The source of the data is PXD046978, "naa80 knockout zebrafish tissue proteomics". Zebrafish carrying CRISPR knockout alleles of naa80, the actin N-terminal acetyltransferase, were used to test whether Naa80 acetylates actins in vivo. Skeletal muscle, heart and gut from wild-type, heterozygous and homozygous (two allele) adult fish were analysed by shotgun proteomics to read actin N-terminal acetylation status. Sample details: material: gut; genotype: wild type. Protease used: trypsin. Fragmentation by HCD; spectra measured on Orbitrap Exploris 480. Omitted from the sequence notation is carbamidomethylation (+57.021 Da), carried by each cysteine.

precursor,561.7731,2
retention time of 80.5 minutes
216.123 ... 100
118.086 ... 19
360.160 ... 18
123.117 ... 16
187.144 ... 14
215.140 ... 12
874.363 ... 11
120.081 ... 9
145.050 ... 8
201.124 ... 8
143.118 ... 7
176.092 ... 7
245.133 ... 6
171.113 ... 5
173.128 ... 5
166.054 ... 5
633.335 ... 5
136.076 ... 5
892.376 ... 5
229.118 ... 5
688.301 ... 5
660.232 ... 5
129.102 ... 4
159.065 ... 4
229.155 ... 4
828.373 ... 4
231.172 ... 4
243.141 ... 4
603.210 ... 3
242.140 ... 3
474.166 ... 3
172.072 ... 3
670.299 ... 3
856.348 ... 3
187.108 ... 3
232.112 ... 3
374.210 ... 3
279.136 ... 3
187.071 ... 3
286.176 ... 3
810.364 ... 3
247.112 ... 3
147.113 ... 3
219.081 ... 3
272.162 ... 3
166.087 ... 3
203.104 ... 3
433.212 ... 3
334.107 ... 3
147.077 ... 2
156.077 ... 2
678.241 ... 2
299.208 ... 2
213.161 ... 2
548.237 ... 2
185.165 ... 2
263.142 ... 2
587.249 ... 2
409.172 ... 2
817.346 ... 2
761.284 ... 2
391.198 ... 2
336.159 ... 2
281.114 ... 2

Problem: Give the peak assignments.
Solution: 118.086 = y(1) | 187.144 = a(2) | 213.161 = y(2)-H2O | 215.140 = b(2) | 231.172 = y(2) | 286.176 = b(3) | 334.107 = AM[+15.9949]D internal | 433.212 = b(4) | 548.237 = b(5) | 587.249 = b(6)-H2O | 688.301 = b(7)-H2O | 817.346 = b(8)-H2O | 828.373 = b(9)-CH4SO | 874.363 = b(9)-H2O | 892.376 = b(9)

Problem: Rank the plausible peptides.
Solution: TIAM[+15.9949]DGTEGLV
Posterior probability: 99%